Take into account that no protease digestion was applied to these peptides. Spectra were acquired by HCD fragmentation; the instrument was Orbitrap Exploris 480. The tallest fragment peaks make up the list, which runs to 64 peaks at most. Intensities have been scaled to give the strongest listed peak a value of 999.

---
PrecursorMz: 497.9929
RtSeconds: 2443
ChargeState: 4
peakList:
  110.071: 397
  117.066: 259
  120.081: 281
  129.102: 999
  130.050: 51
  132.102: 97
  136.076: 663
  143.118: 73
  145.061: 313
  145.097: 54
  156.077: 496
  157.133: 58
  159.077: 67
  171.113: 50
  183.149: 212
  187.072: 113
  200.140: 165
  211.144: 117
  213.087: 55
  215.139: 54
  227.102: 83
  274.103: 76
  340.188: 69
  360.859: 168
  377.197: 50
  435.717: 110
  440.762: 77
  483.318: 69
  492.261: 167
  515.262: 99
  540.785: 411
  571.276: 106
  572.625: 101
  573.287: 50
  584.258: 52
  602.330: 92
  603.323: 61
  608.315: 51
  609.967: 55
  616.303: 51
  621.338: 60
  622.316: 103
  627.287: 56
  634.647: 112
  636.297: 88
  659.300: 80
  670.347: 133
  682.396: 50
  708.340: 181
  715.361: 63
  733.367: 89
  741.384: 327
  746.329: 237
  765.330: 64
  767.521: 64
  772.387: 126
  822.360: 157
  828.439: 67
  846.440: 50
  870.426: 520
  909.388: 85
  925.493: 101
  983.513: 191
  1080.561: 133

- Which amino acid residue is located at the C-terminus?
  Histidine (H).

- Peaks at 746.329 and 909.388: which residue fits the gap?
  The two peaks differ by 163.059; this matches tyrosine (Y), residue mass 163.063.

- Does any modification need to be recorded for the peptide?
  No modification to report.

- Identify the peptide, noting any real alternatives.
  1. SGETAKGDYPLEAVRMQH - confident

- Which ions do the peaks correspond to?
  156.077 y1, 571.276 y4, 670.347 y5, 741.384 y6, 870.426 y7, 435.717 y7^2+, 983.513 y8, 492.261 y8^2+, 1080.561 y9, 540.785 y9^2+, 360.859 y9^3+, 622.316 y10^2+, 708.340 y12^2+, 772.387 y13^2+, 515.262 y13^3+, 572.625 y15^3+, 634.647 y17^3+, 145.061 b2, 274.103 b3, 746.329 b8, 909.388 b9, 117.066 a2, 143.118 internal-AV-CO, 159.077 internal-GE-CO, 171.113 internal-AV, 183.149 internal-PL-CO, 187.072 internal-GE, 200.140 internal-AK, 211.144 internal-PL, 340.188 internal-PLE, 110.071 immonium H, 136.076 immonium Y

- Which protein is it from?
  Pyruvate kinase PKM (PKM, P14618, Homo sapiens), residues 362 to 379.

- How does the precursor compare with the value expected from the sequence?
  The calculated value is m/z 497.9928, and the resulting error is +0.2 ppm.